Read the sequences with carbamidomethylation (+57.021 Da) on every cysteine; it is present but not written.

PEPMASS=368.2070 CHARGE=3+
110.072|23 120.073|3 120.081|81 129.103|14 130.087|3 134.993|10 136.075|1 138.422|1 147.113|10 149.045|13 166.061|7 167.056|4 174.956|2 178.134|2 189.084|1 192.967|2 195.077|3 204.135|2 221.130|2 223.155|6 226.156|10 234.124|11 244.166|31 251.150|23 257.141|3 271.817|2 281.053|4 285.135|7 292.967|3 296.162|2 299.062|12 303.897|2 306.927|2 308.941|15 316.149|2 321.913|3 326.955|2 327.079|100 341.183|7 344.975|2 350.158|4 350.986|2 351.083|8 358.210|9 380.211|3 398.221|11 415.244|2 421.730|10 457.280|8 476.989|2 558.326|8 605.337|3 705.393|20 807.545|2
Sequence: FLHFTVNPK
Probability correct: 0.99
Calculated monoisotopic mass: 1101.5971 Da
Precursor error: +1.9 ppm
Bonds covered: 7 of 8
Fragment assignments:
110.072 → imm. H
120.081 → imm. F
129.103 → y1-H2O
130.087 → y1-NH3
147.113 → y1
223.155 → internal-LH-CO
226.156 → y2-H2O
244.166 → y2
251.150 → internal-LH
257.141 → internal-HF-CO
285.135 → internal-HF
341.183 → y3-NH3
358.210 → y3
380.211 → b3-H2O
398.221 → b3
421.730 → y7^2+
457.280 → y4
558.326 → y5
705.393 → y6

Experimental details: Source organism: Homo sapiens. Fragmentation used: HCD.